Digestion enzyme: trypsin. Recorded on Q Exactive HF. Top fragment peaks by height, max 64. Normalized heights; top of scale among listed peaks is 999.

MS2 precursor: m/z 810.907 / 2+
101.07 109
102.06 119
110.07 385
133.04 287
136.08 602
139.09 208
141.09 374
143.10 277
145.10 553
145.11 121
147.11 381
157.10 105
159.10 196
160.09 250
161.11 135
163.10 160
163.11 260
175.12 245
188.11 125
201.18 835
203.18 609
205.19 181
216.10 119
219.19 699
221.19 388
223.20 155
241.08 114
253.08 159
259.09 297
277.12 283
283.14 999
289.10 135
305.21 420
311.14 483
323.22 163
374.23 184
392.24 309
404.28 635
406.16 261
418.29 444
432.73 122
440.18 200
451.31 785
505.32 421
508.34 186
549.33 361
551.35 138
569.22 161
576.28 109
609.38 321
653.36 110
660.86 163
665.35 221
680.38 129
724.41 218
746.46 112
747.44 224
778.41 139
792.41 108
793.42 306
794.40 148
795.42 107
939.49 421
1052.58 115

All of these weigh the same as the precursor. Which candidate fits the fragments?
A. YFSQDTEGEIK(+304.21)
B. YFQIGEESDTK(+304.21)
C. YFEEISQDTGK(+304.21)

It's C: YFEEISQDTGK(+304.21). Matched b and y ion counts: 2 for A, 2 for B and 9 for C.

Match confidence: very strong
Annotated peaks: imm Q = 101.07 | imm E = 102.06 | imm Y = 136.08 | a2+ = 283.14 | tag ion = 305.21 | b2+ = 311.14 | int. FEE = 406.16 | b3+ = 440.18 | y1+ = 451.31 | y2+ = 508.34 | b4+ = 569.22 | y3+ = 609.38 | y4+ = 724.41 | y6+ = 939.49 | y7+ = 1052.58